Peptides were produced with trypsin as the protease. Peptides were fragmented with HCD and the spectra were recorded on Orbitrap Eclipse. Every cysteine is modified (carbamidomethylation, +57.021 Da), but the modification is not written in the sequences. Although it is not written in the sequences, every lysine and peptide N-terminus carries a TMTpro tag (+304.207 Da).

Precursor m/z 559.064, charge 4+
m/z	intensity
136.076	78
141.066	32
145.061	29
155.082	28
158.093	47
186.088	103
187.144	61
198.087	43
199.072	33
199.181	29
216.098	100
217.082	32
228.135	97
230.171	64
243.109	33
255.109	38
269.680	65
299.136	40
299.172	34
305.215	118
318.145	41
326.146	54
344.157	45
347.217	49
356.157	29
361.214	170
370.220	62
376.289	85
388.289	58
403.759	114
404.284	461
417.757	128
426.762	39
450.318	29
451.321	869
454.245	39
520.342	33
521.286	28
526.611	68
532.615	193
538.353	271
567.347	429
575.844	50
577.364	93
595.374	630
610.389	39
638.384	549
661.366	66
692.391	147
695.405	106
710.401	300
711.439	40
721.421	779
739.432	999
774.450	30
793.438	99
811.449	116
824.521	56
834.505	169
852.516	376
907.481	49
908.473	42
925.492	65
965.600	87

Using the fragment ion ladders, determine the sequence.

The 4+ precursor at m/z 559.064 corresponds to a neutral mass of 2232.227 Da.

y series, reading in from the C-terminus, initial value water plus a proton (19.018):
y1 451.321: +432.303 = K(+304.21)
y2 538.353: +87.032 = S
y3 595.374: +57.021 = G
y4 710.401: +115.027 = D
y5 811.449: +101.048 = T
y6 925.492: +114.043 = N
Between the last y ion and the whole peptide (MH+): 1307.74 = a gap of unknown composition

We read the b series from the N-terminus, starting from a proton (1.007):
b1 404.284: +403.277 = V with the terminal +304.21
b2 567.347: +163.063 = Y
b3 638.384: +71.037 = A
b4 739.432: +101.048 = T
b5 852.516: +113.084 = L/I
b6 965.600: +113.084 = L/I

Across the two ladders, b 965.600 to the complement of y 925.492: 343.15 = a gap of unknown composition

What the steps support is VYATLL<gap 343.15>NTDGSK; they leave the rest open. Read L as L or I.

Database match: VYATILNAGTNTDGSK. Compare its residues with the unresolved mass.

- NAGT: calculated 343.149, observed 343.15
Peptide mass: 2232.225 Da (calculated).

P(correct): 99%
Assigned peaks:
739.432	b4
451.321	y1
721.421	b4-H2O
595.374	y3
638.384	b3
404.284	b1
567.347	b2
852.516	b5
710.401	y4
538.353	y2
834.505	b5-H2O
692.391	y4-H2O
305.215	intact tag
811.449	y5
186.088	NA internal
216.098	TN internal
793.438	y5-H2O
228.135	LN internal
577.364	y3-H2O
965.600	b6
376.289	a1
136.076	imm Y
269.680	y2++
925.492	y6
824.521	a5
907.481	y6-H2O
158.093	NA-CO internal
344.157	NAGT internal
198.087	TN-H2O internal
908.473	y6-NH3
711.439	a4
454.245	y6-H2O++
610.389	a3
299.172	LNA internal
199.072	TD-H2O internal
243.109	NAG internal
520.342	y2-H2O
217.082	TD internal
145.061	GS internal